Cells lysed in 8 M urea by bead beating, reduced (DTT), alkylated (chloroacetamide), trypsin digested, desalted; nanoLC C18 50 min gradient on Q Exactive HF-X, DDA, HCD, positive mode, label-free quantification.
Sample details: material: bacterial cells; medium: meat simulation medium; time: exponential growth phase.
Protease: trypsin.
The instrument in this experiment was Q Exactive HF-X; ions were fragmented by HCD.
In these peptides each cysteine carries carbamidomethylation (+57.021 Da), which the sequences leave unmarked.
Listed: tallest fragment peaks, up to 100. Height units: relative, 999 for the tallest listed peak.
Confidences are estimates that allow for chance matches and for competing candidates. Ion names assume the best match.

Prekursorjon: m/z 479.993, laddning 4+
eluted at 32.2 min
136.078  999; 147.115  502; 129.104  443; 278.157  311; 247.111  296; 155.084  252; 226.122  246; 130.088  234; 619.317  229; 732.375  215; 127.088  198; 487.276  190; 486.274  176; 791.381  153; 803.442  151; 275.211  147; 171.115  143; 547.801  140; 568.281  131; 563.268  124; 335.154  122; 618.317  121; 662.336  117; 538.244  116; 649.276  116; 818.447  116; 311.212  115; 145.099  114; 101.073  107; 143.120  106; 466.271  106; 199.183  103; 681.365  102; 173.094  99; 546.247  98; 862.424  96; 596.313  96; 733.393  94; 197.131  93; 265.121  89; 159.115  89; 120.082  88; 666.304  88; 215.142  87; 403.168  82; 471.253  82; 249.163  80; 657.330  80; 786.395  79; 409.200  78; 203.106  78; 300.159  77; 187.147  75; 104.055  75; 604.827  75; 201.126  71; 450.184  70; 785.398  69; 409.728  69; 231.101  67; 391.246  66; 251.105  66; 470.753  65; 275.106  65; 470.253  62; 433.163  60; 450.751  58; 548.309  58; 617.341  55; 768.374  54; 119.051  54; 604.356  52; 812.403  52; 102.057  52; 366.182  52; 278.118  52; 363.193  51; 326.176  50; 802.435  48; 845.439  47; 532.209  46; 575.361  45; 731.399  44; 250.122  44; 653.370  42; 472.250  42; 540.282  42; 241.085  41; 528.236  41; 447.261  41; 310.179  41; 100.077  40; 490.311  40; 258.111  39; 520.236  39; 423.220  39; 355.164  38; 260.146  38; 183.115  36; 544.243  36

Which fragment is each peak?
136.078 = imm(Y) | 147.115 = y1+ | 129.104 = y1-H2O+ | 130.088 = y1-NH3+ | 275.211 = y2+ | 547.801 = y9++ | 568.281 = y14+++ | 818.447 = y7+ | 466.271 = y8++ | 546.247 = b5+ | 596.313 = y10-NH3++ | 197.131 = b2-H2O+ | 215.142 = b2+ | 187.147 = a2+ | 604.827 = y10++ | 409.728 = y7++ | 433.163 = TESD internal | 102.057 = imm(E) | 326.176 = b3-H2O+ | 575.361 = y5+ | 528.236 = b5-H2O+ | 447.261 = y4+

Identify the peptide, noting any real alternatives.
* ITESDYNYINEKGDKK (confident, 99%)

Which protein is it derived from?
Extracellular electron transfer flavoprotein PplA (pplA, A0AAW9K6Z1, Carnobacterium maltaromaticum), residues 94 to 109.